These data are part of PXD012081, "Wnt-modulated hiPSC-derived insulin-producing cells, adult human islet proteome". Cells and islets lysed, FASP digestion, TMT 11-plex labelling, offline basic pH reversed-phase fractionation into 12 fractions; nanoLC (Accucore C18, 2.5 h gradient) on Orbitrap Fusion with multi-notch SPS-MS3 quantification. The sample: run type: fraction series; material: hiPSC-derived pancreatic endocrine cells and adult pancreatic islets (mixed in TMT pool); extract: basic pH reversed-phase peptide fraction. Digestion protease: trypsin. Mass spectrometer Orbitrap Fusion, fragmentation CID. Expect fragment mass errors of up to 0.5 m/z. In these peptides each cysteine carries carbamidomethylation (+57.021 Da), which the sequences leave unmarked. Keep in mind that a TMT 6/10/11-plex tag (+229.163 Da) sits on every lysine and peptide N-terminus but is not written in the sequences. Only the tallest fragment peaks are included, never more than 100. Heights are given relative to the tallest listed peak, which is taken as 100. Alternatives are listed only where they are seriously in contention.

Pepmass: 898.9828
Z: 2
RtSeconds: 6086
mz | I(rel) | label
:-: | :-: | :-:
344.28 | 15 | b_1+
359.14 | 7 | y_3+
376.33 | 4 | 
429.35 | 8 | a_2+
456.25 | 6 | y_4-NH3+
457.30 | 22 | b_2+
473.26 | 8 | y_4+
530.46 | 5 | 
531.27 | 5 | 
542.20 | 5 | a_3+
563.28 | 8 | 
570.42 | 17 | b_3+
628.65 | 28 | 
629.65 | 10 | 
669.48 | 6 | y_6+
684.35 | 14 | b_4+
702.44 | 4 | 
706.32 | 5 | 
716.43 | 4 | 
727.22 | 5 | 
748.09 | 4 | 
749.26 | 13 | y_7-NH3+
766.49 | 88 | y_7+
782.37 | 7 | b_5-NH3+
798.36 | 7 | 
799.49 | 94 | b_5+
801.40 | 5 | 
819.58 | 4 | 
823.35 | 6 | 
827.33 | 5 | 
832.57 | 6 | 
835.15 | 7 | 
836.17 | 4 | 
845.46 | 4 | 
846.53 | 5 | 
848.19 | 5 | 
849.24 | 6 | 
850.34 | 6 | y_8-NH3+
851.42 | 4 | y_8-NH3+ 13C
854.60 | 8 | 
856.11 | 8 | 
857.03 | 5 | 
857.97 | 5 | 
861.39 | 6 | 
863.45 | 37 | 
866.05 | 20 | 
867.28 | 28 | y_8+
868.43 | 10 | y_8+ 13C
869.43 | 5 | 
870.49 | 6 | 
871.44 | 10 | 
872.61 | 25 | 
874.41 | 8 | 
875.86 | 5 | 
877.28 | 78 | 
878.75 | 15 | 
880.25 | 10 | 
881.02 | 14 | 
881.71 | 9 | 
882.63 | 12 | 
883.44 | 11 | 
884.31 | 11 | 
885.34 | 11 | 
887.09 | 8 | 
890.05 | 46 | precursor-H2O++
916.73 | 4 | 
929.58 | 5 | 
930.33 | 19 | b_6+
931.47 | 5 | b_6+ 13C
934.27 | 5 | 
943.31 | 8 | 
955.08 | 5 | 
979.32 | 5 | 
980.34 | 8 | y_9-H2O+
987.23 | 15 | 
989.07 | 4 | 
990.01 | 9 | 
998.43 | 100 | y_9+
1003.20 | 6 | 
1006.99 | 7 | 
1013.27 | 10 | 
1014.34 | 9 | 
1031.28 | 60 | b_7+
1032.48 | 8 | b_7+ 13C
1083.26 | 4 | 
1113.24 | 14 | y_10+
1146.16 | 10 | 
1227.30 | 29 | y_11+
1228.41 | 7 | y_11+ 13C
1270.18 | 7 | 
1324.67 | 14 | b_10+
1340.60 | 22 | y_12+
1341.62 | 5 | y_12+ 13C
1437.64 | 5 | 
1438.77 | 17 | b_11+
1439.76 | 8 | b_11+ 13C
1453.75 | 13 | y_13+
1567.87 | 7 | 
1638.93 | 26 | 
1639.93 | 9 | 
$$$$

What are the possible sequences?
NLLNDMTPPVNPSR 99%